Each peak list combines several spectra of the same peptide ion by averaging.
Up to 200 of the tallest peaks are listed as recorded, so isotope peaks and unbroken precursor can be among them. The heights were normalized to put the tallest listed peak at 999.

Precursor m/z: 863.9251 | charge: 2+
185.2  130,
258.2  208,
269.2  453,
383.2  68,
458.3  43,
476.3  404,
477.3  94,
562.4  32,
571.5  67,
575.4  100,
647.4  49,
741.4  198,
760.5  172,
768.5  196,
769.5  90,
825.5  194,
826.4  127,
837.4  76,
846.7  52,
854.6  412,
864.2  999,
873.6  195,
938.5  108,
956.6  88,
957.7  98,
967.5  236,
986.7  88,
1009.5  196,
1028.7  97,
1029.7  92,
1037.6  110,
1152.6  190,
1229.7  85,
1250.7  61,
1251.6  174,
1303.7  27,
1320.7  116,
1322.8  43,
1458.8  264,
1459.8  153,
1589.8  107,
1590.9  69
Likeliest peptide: HMNDENILNAVSIEK, almost certain, 99%
PTMs: none | Bonds covered: 9 of 14 | Residues whose order the peaks leave open: E5-N6, N9-A10, S12-K15
Fragment matches: 269.2 b2 | 476.3 y4 | 1458.8 y13 | 967.5 b8 | 258.2 y2-H2O | 741.4 b6 | 873.6 y8 | 1152.6 b10 | 1251.6 b11 | 760.5 y7 | 1459.8 y13 13C | 1320.7 b12-H2O | 1589.8 y14 | 575.4 y5 | 477.3 y4 13C | 986.7 y9 | 1229.7 y11 | 837.4 b7-NH3 | 1590.9 y14 13C | 383.2 b3 | 458.3 y4-H2O

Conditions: Species sampled: Zea mays. Note that fragmentation was by HCD. Expect fragment mass errors of up to 0.5 m/z.